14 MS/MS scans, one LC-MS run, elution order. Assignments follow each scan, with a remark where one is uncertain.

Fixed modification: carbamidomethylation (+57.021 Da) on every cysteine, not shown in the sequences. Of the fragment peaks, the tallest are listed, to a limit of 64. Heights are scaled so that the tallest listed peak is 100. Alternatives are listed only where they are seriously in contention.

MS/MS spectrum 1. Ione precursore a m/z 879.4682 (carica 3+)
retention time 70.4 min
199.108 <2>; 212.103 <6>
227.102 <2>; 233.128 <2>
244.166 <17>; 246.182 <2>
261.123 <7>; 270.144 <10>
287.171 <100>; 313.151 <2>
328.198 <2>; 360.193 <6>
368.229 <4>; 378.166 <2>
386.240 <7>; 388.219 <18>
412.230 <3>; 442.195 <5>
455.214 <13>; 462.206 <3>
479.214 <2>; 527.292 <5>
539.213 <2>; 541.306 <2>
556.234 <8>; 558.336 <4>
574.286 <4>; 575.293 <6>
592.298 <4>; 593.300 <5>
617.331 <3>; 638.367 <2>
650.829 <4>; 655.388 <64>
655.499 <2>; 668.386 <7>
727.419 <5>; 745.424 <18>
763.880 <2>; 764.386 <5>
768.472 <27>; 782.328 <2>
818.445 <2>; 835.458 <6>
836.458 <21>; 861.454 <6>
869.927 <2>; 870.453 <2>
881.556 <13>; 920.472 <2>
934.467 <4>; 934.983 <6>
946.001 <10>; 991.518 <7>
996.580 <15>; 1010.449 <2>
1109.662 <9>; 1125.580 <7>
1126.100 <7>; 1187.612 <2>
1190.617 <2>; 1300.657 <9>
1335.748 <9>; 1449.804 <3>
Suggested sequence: KKEPYVPNTENPELDILPTGRPK as its M+1 isotope
P(correct): 90%
Share of listed intensity explained: 55%
Labelled peaks:
ion	m/z
y2	244.166
y5	558.336
y6	655.388
y6^2+	328.198
y7	768.472
y8	881.556
y9	996.580
y10	1109.662
y12^2+	668.386
y13	1449.804
y17^2+	946.001
y20^2+	1125.580
b3	386.240
b6	745.424
b11	1300.657
b11^2+	650.829
b13^2+	763.880
b16^2+	934.467
y5-NH3	541.306
y6-NH3	638.367
b3-H2O	368.229
b6-H2O	727.419
b21-H2O^2+	1187.612
int. PT	199.108
int. PN	212.103
int. EP	227.102
int. PY-CO	233.128
int. PY	261.123
int. PNT	313.151
int. PYV	360.193
int. PTGR	412.230
int. PNTE	442.195
int. PELD	455.214
int. PNTEN	556.234
b13^2+ 13C	764.386

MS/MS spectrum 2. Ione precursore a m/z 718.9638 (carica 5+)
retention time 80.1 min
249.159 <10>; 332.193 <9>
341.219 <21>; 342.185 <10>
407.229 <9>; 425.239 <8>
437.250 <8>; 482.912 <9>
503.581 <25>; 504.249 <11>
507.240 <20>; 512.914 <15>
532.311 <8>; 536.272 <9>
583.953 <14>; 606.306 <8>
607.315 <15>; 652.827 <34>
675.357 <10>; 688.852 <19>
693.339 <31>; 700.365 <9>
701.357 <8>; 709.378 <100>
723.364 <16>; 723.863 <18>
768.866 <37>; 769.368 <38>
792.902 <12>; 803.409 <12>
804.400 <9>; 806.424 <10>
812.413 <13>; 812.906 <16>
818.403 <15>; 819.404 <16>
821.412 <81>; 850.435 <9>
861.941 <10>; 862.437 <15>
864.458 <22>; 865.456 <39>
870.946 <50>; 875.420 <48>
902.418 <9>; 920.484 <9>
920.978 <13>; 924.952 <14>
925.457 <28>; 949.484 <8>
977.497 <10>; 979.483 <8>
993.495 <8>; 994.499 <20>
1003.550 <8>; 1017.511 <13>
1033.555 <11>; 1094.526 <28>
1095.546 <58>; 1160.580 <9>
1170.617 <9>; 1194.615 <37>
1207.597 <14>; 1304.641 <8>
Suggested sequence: TPLSATAHTHPVYCVNVVGTQNAHNLISVSTDGK as its M+2 isotope
P(correct): 90%
Share of listed intensity explained: 50%
Labelled peaks:
ion	m/z
y5	507.240
y6	606.306
y7	693.339
y8	806.424
y10	1033.555
y11	1170.617
y15^2+	792.902
y16^2+	821.412
y17^2+	870.946
y18^2+	920.484
y19^2+	977.497
b10	1017.511
b12^2+	607.315
b13^2+	688.852
b14^2+	768.866
b14^3+	512.914
b15^2+	818.403
b16^2+	875.420
b16^3+	583.953
b17^2+	924.952
y16-H2O^2+	812.413
y16-NH3^2+	812.906
y17-H2O^2+	861.941
b9-H2O	862.437
b19-NH3^2+	994.499
int. NLI	341.219
b14^2+ 13C	769.368
y18^2+ 13C	920.978
b17^2+ 13C	925.457

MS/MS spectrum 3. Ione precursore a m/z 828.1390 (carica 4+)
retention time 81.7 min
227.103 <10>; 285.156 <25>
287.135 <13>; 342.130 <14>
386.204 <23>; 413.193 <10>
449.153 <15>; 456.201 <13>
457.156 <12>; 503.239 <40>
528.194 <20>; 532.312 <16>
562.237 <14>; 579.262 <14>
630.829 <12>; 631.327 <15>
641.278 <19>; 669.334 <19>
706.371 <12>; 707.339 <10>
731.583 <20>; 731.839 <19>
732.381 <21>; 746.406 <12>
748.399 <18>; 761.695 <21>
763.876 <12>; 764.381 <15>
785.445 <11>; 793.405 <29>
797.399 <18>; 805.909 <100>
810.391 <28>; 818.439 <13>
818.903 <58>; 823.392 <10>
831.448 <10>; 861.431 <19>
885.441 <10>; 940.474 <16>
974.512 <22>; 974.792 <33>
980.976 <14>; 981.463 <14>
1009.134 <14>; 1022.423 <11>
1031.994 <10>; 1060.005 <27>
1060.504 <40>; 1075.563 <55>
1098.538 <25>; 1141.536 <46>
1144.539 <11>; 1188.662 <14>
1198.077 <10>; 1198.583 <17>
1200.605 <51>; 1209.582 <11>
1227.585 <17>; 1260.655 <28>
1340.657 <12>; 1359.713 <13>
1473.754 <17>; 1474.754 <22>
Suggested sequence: VGQTPEDDAIYGTGDVYHEPNAFVTKPACR as its M+2 isotope
P(correct): 90%
Share of listed intensity explained: 36%
Labelled peaks:
ion	m/z
y4	503.239
y5	631.327
y6	732.381
y7	831.448
y11	1260.655
y11^2+	630.829
y13^2+	763.876
y17^2+	980.976
y19^2+	1060.005
y20^2+	1141.536
y21^2+	1198.077
y26^3+	974.792
b3	285.156
b4	386.204
prec-NH3^4+	823.392
int. GQT	287.135
int. PED	342.130
int. PEDD	457.156
int. PEDDA	528.194
int. PEDDAI	641.278
y13^2+ 13C	764.381
y19^2+ 13C	1060.504
y21^2+ 13C	1198.583

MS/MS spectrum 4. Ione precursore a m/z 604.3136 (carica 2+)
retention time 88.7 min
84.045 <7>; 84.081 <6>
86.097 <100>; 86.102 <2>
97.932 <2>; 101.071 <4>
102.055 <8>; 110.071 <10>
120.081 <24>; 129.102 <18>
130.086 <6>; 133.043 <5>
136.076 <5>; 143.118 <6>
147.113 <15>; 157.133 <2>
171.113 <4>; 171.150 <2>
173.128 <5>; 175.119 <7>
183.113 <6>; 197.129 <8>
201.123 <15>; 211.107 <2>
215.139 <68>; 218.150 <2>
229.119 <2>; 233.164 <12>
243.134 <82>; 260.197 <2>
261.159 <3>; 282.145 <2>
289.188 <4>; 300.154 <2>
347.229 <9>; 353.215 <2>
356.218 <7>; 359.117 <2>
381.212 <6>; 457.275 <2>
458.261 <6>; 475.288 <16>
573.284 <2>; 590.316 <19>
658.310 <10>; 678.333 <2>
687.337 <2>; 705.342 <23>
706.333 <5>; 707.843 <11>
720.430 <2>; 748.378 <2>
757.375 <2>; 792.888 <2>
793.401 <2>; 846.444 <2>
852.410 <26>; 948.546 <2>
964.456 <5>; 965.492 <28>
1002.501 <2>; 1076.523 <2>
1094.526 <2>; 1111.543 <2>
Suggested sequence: LELFDN[Deamidated]QSIK
P(correct): 99%
Share of listed intensity explained: 80%
Labelled peaks:
ion	m/z
y1	147.113
y2	260.197
y3	347.229
y4	475.288
y5	590.316
y6	705.342
y7	852.410
y8	965.492
b2	243.134
b3	356.218
y1-H2O	129.102
y1-NH3	130.086
y4-H2O	457.275
y4-NH3	458.261
y5-NH3	573.284
y6-H2O	687.337
y9-H2O	1076.523
a2	215.139
int. SI-CO	173.128
int. SI-H2O	183.113
int. SI	201.123
int. LF-CO	233.164
int. LF	261.159
int. DN[Deamidated]Q	359.117
E-H2O immonium	84.045
K-NH3 immonium	84.081
L/I immonium	86.097
Q immonium	101.071
E immonium	102.055
F immonium	120.081

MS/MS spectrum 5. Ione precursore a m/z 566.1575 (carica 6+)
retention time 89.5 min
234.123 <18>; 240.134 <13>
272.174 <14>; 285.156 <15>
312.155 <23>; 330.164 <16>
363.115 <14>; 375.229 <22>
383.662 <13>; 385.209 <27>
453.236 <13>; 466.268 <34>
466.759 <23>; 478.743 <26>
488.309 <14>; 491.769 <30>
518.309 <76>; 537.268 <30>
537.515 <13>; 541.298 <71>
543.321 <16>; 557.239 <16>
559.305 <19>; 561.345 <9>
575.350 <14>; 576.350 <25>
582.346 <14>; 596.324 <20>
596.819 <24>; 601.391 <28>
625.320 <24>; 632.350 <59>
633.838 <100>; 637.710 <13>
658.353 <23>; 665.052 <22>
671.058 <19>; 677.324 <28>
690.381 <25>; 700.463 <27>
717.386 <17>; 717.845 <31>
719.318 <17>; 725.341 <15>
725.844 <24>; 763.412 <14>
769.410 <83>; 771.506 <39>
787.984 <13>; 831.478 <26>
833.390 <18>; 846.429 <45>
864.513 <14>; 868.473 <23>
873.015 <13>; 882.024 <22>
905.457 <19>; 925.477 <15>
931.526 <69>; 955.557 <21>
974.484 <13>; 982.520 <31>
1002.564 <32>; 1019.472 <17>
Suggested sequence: LDTLKTKLHVKPSISTFTLGQVNVHNPFVR as its M+2 isotope
P(correct): 90%
Share of listed intensity explained: 44%
Labelled peaks:
ion	m/z
y4	518.309
y5	632.350
y6	769.410
y6^2+	385.209
y7	868.473
y8	982.520
y8^2+	491.769
y9^2+	541.298
y11^2+	633.838
y12^2+	690.381
b3	330.164
b10^2+	575.350
b14^2+	787.984
b16^2+	882.024
b17^2+	955.557
b18^3+	671.058
y10-NH3^2+	596.819
y11-NH3^2+	625.320
b3-H2O	312.155
b16-H2O^2+	873.015
int. GQV	285.156

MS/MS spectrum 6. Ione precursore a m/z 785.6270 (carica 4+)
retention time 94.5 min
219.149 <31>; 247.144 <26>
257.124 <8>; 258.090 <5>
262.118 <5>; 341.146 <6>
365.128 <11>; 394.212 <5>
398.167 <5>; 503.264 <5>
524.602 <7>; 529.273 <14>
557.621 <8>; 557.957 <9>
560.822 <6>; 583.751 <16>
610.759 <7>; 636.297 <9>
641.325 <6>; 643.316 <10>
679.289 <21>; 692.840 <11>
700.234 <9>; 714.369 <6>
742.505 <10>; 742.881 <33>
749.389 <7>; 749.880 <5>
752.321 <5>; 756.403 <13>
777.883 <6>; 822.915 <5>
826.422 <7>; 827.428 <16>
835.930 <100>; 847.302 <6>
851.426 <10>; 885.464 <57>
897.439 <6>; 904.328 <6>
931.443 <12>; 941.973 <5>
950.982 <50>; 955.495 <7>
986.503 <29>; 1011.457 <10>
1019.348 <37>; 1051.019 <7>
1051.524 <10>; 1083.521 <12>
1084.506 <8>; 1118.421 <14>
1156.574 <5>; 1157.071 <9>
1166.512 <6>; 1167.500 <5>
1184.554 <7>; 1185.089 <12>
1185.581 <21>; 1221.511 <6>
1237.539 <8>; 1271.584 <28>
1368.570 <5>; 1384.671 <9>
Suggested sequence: VFFNTCGPNEAMVVSGCFHARPALVSGGR as its M+2 isotope
P(correct): 90%
Share of listed intensity explained: 56%
Labelled peaks:
ion	m/z
y11^2+	560.822
y13^2+	714.369
y14^2+	742.881
y15^3+	524.602
y16^2+	835.930
y16^3+	557.621
y17^2+	885.464
y18^2+	950.982
y19^2+	986.503
y20^2+	1051.019
y22^2+	1156.574
y23^2+	1185.089
b2	247.144
b3	394.212
b11	1237.539
b12	1368.570
y15-NH3^2+	777.883
y18-H2O^2+	941.973
a2	219.149
int. FN	262.118
int. PNE	341.146
int. GCF	365.128
int. GPNE	398.167
y16^3+ 13C	557.957
y20^2+ 13C	1051.524
y22^2+ 13C	1157.071
y23^2+ 13C	1185.581

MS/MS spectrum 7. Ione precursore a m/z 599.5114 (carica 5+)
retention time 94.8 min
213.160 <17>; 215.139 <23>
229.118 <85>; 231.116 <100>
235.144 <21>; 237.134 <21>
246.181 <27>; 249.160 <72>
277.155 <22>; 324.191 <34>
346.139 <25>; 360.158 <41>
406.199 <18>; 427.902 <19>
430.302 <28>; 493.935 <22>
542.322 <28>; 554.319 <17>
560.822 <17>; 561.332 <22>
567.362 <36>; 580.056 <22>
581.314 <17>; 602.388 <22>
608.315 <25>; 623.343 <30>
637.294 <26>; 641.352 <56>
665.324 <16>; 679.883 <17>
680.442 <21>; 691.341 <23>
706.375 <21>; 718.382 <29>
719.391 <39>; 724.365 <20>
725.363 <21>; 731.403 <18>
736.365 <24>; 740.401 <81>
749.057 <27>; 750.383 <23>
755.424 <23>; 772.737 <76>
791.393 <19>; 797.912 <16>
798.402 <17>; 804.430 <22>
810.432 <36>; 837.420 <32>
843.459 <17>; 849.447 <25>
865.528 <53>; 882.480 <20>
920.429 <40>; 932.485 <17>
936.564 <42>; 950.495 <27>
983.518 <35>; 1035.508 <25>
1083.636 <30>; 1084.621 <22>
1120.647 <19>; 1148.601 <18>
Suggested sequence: VHELEMDQSEHSIVIEALKEVDASRK as its M+1 isotope
P(correct): 60%
Labelled peaks:
ion	m/z
y7	804.430
y11^2+	623.343
y12^2+	679.883
b2	237.134

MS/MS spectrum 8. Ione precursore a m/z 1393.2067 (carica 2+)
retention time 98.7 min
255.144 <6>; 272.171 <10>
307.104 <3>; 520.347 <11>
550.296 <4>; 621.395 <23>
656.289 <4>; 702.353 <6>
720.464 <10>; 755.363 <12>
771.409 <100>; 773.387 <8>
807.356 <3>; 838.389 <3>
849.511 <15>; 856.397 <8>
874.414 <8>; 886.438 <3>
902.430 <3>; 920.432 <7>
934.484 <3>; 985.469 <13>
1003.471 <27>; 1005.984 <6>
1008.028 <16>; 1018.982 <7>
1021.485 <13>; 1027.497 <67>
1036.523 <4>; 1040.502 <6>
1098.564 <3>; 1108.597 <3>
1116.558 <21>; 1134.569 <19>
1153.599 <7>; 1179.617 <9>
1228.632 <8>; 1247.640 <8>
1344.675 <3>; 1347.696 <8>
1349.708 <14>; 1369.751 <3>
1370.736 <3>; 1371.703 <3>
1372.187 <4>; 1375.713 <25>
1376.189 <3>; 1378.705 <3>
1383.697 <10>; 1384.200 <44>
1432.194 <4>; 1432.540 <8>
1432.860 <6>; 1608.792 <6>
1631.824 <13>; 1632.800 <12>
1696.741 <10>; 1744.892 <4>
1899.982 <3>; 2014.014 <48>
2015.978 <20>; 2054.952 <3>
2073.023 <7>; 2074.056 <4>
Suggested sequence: AQEIAQENRLPCIYLVDSGGANLPR as its M+1 isotope
P(correct): 90%
Share of listed intensity explained: 39%
Labelled peaks:
ion	m/z
y2	272.171
y8	771.409
y9	886.438
y15	1631.824
y16	1744.892
y18^2+	1008.028
y22^2+	1228.632
b9	1040.502
b10	1153.599
b17	2014.014
y2-NH3	255.144
b21-H2O^2+	1134.569
prec-H2O^2+	1383.697
prec-NH3^2+	1384.200

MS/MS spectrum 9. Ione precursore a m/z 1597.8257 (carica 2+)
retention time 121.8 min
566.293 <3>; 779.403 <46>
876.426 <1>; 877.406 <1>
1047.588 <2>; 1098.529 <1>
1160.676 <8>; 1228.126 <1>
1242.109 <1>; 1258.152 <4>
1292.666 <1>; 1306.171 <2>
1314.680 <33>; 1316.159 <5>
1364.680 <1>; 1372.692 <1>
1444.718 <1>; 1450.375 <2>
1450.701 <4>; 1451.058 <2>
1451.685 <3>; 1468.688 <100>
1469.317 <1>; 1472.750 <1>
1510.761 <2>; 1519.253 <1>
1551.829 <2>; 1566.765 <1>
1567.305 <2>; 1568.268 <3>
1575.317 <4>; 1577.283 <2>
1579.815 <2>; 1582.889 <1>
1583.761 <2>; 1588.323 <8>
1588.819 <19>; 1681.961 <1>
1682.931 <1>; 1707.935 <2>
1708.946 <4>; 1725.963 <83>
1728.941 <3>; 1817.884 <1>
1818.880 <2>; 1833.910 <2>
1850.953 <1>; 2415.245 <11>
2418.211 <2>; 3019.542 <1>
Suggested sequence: HISLDIPRLHLTTIDPICFGDAFTGVER as its M+1 isotope
P(correct): 90%
Share of listed intensity explained: 82%
Labelled peaks:
ion	m/z
y7	779.403
y10	1098.529
y13	1468.688
y21	2418.211
y22^2+	1258.152
y23^2+	1314.680
b5	566.293
b15	1725.963
b21	2415.245
b27	3019.542
y8-H2O	876.426
y8-NH3	877.406
y23-NH3^2+	1306.171
b15-H2O	1707.935
b15-NH3	1708.946
prec-H2O^2+	1588.323
prec-NH3^2+	1588.819

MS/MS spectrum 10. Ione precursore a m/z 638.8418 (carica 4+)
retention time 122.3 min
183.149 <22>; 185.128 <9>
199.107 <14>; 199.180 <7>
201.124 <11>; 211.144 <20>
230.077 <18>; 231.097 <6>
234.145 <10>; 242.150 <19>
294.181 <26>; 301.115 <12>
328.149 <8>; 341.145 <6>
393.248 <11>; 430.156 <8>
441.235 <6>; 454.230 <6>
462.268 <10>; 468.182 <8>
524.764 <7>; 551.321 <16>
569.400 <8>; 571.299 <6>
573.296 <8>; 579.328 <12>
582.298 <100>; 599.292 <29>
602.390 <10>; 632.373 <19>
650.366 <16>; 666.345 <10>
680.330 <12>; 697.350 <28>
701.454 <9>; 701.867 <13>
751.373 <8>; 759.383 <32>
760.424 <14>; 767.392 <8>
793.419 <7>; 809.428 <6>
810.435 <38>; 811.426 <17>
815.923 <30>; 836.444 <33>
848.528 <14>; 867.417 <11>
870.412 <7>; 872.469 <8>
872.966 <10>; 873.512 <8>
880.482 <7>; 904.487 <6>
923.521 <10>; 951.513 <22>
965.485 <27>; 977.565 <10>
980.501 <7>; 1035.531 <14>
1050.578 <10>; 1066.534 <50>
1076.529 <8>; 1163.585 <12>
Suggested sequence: HGFSGIPITEN[Deamidated]GQLGGILQGIVTSR
P(correct): 85%
Share of listed intensity explained: 12%
Labelled peaks:
ion	m/z
y4	462.268
y6	632.373
y7	760.424
y8	873.512
y17^2+	872.469
b6	599.292
b8	809.428
b20-H2O^2+	980.501
a6	571.299
y17^2+ 13C	872.966

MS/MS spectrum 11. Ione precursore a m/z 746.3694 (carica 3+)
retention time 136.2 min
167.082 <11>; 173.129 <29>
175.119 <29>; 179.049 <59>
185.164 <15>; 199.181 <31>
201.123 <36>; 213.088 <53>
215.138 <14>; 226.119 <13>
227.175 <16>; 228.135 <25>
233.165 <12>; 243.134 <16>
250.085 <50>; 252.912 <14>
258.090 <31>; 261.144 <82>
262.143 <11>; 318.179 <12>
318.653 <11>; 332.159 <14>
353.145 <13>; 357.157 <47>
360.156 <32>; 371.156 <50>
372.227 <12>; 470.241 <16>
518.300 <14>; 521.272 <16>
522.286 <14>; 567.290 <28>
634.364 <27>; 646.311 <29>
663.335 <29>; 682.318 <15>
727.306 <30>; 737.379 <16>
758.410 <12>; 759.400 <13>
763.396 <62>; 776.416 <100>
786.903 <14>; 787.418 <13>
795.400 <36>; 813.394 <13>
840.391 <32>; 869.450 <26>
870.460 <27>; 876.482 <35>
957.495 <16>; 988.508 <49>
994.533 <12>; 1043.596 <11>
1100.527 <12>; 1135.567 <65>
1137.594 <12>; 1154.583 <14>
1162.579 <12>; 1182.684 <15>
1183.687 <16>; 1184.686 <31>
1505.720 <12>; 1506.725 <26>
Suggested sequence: KYELELPDFPGTDPCVLLE as its M+2 isotope
P(correct): 90%
Share of listed intensity explained: 36%
Labelled peaks:
ion	m/z
y2	261.144
y10	1100.527
b5	663.335
b6	776.416
b8	988.508
b9	1135.567
b13	1505.720
y2-H2O	243.134
b5-NH3	646.311
b6-H2O	758.410
b6-NH3	759.400
int. PCV	357.157
int. PDF	360.156
int. PGTD	371.156
int. PCVL	470.241
b13 13C	1506.725

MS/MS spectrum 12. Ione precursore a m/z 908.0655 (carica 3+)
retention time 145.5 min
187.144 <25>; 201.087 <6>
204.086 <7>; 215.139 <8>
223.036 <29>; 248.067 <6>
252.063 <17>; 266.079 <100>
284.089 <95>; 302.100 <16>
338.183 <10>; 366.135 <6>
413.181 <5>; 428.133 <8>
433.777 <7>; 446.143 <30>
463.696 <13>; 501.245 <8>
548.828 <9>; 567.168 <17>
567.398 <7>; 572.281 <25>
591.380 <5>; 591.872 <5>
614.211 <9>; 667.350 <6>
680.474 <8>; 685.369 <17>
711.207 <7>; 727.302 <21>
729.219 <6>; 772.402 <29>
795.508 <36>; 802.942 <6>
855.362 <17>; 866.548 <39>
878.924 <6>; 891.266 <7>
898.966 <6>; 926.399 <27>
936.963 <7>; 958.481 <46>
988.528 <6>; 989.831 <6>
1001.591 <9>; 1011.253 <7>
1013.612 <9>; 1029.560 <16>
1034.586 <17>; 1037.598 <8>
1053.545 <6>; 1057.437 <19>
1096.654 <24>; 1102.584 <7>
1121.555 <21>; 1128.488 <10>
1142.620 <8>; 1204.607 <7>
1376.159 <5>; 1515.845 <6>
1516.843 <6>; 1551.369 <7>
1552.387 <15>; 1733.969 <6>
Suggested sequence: [Carbamyl]-AMCHAIQAMAEENTYWSLAYYR
P(correct): 60%
Labelled peaks:
ion	m/z
y2	338.183
y3	501.245
y4	572.281
y5	685.369
y6	772.402
y7	958.481
y8	1121.555
b5	614.211
b6	727.302
b7	855.362
b8	926.399
b8^2+	463.696
b9	1057.437
b10	1128.488

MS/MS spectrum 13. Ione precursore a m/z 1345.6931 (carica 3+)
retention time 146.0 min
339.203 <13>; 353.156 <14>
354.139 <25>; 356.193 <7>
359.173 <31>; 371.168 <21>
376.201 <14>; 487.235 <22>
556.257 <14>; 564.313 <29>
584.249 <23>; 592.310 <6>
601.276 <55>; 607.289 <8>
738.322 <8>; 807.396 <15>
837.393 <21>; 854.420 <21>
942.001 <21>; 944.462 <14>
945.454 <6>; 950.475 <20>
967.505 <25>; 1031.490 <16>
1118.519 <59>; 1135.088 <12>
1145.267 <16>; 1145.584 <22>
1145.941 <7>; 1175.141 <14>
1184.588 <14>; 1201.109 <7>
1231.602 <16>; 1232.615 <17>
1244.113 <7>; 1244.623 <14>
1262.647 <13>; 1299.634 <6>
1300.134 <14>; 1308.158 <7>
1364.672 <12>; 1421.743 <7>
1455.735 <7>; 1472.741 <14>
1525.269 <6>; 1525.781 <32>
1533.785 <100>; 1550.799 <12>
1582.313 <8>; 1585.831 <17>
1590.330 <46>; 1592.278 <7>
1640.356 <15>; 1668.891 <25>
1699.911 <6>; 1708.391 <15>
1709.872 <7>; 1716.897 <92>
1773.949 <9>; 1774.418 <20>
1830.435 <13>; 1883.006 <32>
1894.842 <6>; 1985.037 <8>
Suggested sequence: MVQQNPGVLPQLLQSMGQSNPSLLQLISSHQDEFIR as its M+2 isotope
P(correct): 99%
Share of listed intensity explained: 75%
Labelled peaks:
ion	m/z
y4	564.313
y6	807.396
y7	944.462
y8	1031.490
y9	1118.519
y10	1231.602
y12	1472.741
y13	1585.831
y16	1883.006
y16^2+	942.001
y20^2+	1135.088
y22^2+	1244.113
y23^2+	1308.158
y24^2+	1364.672
y27^2+	1533.785
y28^2+	1590.330
y31^2+	1716.897
y32^2+	1773.949
b3	359.173
b4	487.235
b5	601.276
b8	854.420
b9	967.505
y12-NH3	1455.735
y23-NH3^2+	1299.634
y27-NH3^2+	1525.269
y31-NH3^2+	1708.391
b5-NH3	584.249
b7-NH3	738.322
b8-NH3	837.393
b9-NH3	950.475
int. LPQ	339.203
int. SHQ	353.156
int. VQQ	356.193
int. QQN	371.168
y10 13C	1232.615
y22^2+ 13C	1244.623
y23-NH3^2+ 13C	1300.134
y27-NH3^2+ 13C	1525.781

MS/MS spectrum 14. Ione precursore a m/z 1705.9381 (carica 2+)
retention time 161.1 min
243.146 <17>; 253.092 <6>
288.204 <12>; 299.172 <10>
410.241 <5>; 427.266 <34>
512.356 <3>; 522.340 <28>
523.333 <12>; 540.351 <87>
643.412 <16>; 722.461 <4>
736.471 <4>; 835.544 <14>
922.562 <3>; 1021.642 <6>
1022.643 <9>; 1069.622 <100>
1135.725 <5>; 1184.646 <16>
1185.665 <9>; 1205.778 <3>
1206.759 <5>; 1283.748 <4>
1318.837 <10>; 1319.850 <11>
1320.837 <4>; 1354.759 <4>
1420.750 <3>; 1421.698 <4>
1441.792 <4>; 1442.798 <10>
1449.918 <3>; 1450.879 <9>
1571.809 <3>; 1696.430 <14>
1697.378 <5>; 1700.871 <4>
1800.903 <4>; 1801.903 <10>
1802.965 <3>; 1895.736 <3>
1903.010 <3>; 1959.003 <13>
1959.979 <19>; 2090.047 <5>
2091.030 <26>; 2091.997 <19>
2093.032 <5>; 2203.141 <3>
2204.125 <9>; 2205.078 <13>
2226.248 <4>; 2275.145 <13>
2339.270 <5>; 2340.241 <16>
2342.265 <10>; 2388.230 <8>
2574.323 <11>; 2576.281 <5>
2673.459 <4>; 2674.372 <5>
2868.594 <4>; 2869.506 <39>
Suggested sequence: LANKIPVVSVIAIMGTTEESAVDPLTDILELR as its M+3 isotope
P(correct): 99%
Share of listed intensity explained: 60%
Labelled peaks:
ion	m/z
y2	288.204
y5	643.412
y9	1069.622
y10	1184.646
y12	1354.759
y13	1441.792
y16	1800.903
y18	1959.003
y19	2090.047
y20	2203.141
b3	299.172
b4	427.266
b5	540.351
b7	736.471
b8	835.544
b9	922.562
b10	1021.642
b12	1205.778
b13	1318.837
b23	2339.270
b4-NH3	410.241
b5-H2O	522.340
b5-NH3	523.333
a5	512.356
int. NK	243.146
b10 13C	1022.643
b13 13C	1319.850
y13 13C	1442.798
y16 13C	1801.903

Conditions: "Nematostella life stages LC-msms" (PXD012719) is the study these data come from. Taxon: Nematostella vectensis. enzyme=trypsin. MS/MS on Q Exactive, fragmentation by HCD.